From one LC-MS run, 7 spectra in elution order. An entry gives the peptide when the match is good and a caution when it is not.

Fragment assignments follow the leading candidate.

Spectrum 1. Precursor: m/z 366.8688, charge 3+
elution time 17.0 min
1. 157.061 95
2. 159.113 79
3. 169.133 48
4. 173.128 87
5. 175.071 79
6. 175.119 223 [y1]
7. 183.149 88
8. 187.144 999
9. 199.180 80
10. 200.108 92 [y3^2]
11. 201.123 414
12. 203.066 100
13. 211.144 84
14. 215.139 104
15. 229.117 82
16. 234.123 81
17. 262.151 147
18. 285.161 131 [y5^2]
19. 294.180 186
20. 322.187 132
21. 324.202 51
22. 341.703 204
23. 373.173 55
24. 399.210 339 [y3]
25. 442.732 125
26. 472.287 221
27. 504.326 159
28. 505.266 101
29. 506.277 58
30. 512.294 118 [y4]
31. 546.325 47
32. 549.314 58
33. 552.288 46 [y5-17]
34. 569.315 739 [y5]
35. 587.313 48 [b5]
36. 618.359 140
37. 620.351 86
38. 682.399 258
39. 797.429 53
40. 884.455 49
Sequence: GRMK(+57.02)GISHR (confidence 45%); or (+57.02)-GRMKGISHR (confidence 25%); or GRM(+57.02)KGISHR (confidence 5%)
Positional isomers that this scan does not fully resolve.

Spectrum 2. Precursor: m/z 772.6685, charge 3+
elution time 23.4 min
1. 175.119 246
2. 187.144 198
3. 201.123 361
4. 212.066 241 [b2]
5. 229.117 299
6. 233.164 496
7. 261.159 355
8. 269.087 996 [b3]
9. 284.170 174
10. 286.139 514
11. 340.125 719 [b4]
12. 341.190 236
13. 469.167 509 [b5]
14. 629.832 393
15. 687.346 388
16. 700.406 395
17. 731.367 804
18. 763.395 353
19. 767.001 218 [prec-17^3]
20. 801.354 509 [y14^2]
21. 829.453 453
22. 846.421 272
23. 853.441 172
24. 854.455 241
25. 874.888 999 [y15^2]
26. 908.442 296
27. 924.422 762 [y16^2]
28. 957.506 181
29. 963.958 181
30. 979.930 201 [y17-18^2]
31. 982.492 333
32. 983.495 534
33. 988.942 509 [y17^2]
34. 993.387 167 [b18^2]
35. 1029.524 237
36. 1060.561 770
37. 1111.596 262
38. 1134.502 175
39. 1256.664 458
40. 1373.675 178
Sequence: N(-17.03)NGAEVFSHSARDEDDEEALK (confidence 20%); or NN(-17.03)GAEVFSHSARDEDDEEALK (confidence 20%)
Positional isomers that this scan does not fully resolve.

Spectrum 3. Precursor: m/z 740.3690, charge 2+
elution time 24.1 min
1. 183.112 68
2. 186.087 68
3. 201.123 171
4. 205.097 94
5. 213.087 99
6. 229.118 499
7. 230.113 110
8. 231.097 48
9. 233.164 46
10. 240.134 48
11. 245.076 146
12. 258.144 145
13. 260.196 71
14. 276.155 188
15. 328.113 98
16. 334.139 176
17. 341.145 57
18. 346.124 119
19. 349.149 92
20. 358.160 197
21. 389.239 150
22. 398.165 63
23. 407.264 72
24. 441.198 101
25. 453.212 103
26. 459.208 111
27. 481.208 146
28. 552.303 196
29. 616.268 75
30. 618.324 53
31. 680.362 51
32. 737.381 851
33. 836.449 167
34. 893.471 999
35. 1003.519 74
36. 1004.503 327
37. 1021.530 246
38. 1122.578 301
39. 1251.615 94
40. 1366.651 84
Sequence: no confident match

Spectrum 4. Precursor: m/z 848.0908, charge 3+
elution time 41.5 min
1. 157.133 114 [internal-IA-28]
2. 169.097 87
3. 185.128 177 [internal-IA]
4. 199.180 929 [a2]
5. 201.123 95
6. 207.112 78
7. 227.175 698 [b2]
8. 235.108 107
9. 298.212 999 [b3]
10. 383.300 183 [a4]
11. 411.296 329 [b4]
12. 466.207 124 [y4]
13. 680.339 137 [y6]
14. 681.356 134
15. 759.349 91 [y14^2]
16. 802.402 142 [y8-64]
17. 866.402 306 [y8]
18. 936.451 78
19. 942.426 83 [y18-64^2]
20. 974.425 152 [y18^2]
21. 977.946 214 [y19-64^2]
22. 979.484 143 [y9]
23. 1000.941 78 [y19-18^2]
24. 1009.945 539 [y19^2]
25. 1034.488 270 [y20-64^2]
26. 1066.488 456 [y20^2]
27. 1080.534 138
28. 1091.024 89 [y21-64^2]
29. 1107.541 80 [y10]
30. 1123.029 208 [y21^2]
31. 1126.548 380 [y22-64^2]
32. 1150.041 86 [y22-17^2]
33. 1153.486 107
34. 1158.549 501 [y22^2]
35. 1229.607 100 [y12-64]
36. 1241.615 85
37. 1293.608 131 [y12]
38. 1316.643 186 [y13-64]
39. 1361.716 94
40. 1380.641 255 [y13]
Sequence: LIALLAN(-17.03)GEFHSGEQLGETLGM(+15.99)SR (confidence 70%)

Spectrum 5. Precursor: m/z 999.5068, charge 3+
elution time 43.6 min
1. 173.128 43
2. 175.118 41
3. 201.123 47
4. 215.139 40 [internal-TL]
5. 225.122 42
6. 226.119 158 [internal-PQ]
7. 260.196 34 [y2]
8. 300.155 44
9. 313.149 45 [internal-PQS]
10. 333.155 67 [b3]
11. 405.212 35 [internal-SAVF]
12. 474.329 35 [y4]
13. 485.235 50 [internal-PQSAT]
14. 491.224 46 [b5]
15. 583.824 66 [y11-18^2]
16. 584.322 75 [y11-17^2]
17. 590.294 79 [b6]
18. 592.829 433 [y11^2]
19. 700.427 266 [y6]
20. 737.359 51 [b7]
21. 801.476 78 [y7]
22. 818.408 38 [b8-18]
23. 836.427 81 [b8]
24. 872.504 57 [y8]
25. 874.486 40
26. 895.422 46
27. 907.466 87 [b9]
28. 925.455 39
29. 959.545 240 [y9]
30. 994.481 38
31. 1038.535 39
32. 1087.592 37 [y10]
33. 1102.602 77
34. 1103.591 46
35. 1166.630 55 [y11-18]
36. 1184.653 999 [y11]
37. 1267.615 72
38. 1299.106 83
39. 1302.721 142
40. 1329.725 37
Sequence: FGQSAVFVASTLM(+15.99)ENGGVPQSATPETLLK at M+1 (confidence 65%); or FGQSAVFVASTLM(+15.99)EN(+0.98)GGVPQSATPETLLK (confidence 30%)
A deamidated peptide is hard to tell from a heavier isotope of the unmodified one.

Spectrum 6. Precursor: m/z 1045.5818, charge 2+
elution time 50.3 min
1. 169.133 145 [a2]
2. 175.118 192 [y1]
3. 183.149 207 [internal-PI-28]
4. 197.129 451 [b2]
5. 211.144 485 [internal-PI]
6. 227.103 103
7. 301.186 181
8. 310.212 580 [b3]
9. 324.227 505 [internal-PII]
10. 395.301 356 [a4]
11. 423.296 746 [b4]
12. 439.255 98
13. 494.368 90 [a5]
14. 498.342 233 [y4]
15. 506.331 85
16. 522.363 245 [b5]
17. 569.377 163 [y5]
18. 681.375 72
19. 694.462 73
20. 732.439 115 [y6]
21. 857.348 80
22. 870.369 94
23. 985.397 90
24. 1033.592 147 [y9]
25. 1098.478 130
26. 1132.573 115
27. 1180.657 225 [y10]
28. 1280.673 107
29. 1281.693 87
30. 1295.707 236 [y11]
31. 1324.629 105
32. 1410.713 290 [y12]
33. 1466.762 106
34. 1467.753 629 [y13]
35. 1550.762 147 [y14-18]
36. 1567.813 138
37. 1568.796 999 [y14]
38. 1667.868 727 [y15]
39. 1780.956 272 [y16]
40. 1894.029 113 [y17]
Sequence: VPIIVTGN(+0.98)DFSTLYAPLIR (confidence 99%)

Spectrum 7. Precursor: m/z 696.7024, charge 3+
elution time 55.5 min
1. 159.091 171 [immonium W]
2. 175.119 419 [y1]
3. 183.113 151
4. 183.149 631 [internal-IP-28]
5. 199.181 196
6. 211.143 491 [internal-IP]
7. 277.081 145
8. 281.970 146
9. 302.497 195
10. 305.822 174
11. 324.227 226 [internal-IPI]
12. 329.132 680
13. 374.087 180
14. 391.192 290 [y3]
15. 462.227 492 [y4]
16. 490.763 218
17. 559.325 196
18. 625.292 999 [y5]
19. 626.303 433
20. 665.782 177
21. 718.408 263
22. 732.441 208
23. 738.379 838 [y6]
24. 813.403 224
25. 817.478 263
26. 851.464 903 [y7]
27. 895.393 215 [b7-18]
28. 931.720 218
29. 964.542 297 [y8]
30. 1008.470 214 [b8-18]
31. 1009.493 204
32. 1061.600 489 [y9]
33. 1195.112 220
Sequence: TTWM(+15.99)YLTIPIILYASER at M+1 (confidence 80%); or TTW(+15.99)MYLTIPIILYASER at M+1 (confidence 15%)
Positional isomers that this scan does not fully resolve.

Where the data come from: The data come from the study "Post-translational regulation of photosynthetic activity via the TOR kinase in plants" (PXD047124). The biological source of the sample is Nicotiana benthamiana. Conditions of this sample: material: leaf; treatment: biotin labelling; extract: streptavidin enrichment of biotinylated proteins. enzyme=trypsin. Fragmentation was carried out by HCD, with Q Exactive as the instrument.